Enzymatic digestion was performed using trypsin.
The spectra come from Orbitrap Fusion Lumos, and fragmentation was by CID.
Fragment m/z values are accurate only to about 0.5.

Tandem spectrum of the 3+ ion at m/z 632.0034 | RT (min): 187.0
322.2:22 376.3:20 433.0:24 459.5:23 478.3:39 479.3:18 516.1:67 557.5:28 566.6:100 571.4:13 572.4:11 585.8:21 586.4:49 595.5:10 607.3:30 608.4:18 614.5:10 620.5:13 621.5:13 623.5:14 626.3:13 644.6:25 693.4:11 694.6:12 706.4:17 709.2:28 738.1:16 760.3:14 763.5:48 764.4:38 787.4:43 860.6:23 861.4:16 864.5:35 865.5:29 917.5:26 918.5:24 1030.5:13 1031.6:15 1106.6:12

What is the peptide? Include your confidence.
{"[+229.1629]-DIVDGMGITGVEGVFR": "high"}

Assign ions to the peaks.
  566.6 b9++
  516.1 b8++
  763.5 y7
  478.3 y4
  864.5 y8
  607.3 y5
  709.2 b12++
  557.5 b9-H2O++ or b3
  917.5 b7
  644.6 b11++
  433.0 y8++
  860.6 b15++ or b6
  459.5 b7++
  322.2 y2
  706.4 y6
  1030.5 b8
  626.3 precursor-H2O+++

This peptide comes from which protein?
Serine-protein kinase ATM (ATM, Q13315), residues 2913 to 2928.

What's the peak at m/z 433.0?
Identity of m/z 433.0: y8++ - the last 8 residues (TGVEGVFR), charge 2+.

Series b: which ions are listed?
b7, b8, b9, b11 and b12.

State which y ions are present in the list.
y2, y4, y5, y6, y7 and y8.